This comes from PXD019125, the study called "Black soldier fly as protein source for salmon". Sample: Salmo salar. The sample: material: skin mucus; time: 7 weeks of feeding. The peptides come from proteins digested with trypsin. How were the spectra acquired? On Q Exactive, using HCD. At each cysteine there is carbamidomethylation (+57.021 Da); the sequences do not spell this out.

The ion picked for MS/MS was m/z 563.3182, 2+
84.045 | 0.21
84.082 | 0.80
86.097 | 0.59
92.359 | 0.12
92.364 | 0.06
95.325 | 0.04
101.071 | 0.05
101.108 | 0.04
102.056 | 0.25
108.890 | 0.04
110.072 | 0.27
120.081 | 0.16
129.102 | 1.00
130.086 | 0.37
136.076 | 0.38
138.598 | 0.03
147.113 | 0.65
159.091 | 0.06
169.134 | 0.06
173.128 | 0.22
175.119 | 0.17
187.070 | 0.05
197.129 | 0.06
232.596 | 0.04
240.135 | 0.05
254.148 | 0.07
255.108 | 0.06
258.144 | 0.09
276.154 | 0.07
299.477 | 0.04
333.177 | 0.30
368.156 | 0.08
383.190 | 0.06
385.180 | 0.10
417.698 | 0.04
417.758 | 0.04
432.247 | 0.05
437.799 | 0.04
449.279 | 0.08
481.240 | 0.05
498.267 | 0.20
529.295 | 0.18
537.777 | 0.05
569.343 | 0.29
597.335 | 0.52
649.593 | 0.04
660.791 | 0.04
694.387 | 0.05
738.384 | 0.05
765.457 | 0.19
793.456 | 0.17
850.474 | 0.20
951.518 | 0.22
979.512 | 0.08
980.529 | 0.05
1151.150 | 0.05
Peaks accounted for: 84.045 is imm E-H2O, 84.082 is imm K-NH3, 86.097 is imm L/I, 101.108 is imm K, 102.056 is imm E, 129.102 is y(1)-H2O, 130.086 is y(1)-NH3, 147.113 is y(1), 169.134 is VP-CO internal, 187.070 is GE internal, 197.129 is VP internal, 254.148 is PVG internal, 258.144 is y(2)-H2O, 276.154 is y(2), 333.177 is y(3), 368.156 is b(3)-NH3, 383.190 is PVGE internal, 385.180 is b(3), 432.247 is y(4), 449.279 is y(8)(2+), 481.240 is b(4)-NH3, 498.267 is b(4), 529.295 is y(5), 569.343 is a(5), 597.335 is b(5), 694.387 is b(6), 765.457 is a(7), 793.456 is b(7), 850.474 is b(8), 951.518 is a(9), 979.512 is b(9)
Putative peptide: [Acetyl]-ADRIVPVGEK
Probability: 99%
Mass error: +2.6 ppm
Backbone bonds with an ion: 8 of 9
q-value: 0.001
Measured neutral mass: 1124.622 Da